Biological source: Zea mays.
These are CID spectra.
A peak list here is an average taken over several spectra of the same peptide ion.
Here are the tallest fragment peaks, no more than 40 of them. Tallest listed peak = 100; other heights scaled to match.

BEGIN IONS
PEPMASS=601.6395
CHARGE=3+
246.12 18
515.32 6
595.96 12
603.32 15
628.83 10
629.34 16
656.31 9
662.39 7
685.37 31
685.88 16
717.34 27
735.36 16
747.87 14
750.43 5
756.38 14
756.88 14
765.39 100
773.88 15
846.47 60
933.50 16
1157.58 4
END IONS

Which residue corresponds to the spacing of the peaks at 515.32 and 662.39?
Gap: 147.07 | Match: phenylalanine (F) | Residue mass: 147.07

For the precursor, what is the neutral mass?
Applying (m/z − 1.00728) × 3 yields 1801.897 Da.

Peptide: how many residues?
The peptide is 15 residues long.

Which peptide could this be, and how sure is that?
C[Carbamidomethyl]IC[Carbamidomethyl]LVSHSPSFQVLR (99%)

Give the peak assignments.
[(765.39, "y13 2+"), (846.47, "y7"), (685.37, "y12 2+"), (246.12, "a2"), (933.50, "y8"), (685.88, "y12 2+ isotope"), (756.88, "y13-NH3 2+"), (756.38, "y13-H2O 2+"), (595.96, "parent-NH3 3+"), (628.83, "y11 2+"), (662.39, "y5"), (515.32, "y4"), (1157.58, "y10")]

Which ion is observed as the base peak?
The identity of the m/z 765.39 peak is y13 2+: the last 13 residues (CLVSHSPSFQVLR), charge 2+.